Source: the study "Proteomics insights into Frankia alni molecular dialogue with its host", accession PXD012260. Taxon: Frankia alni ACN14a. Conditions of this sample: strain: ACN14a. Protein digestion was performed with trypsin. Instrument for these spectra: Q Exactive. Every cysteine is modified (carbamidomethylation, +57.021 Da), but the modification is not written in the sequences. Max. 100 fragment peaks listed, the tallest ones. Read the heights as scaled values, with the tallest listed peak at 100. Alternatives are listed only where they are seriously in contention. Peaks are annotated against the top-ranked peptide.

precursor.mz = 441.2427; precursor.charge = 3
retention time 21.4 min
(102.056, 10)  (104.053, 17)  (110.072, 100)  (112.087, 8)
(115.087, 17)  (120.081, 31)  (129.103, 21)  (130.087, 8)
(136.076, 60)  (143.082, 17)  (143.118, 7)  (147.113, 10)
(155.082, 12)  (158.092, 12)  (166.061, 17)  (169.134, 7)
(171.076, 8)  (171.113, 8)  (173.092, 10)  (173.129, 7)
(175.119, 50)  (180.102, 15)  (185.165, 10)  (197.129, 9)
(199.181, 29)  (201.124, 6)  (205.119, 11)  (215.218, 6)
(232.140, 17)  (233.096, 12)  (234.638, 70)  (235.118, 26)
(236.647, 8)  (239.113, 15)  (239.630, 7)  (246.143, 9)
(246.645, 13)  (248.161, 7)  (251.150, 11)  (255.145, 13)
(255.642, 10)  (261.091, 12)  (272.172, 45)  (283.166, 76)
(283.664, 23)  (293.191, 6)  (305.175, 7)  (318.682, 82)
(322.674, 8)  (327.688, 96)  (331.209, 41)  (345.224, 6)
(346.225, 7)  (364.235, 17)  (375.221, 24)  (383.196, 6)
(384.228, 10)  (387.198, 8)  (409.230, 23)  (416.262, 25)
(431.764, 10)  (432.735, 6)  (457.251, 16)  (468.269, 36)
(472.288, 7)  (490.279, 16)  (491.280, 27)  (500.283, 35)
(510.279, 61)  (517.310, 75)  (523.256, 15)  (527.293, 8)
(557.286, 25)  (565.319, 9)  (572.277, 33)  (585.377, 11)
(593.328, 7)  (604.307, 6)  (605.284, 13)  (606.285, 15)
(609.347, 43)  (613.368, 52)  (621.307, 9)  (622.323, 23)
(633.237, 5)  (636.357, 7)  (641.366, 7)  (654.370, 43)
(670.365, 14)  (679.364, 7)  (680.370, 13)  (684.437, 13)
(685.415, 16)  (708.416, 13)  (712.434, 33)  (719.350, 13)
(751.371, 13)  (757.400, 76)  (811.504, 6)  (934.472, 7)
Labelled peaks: 175.119 y_1 +R, 232.140 y_2 +G, 331.209 y_3 +V, 468.269 y_4 +H, 234.638 y_4(2+), 565.319 y_5 +P, 283.166 y_5(2+), 757.400 b_7, 158.092 y_1-17, 383.196 internal PVAD, 110.072 H immonium, 112.087 R-17 immonium, 120.081 F immonium
Possible peptides:
  AFRPVADPHVGR - good, 95%
PTMs: none | Elemental formula: C59H92N20O15 | Calculated mass: 1320.7051 Da | Mass error: +0.9 ppm | Species: Frankia alni | Observed mass: 1320.706 Da | Stretches of unproven order: A1-D7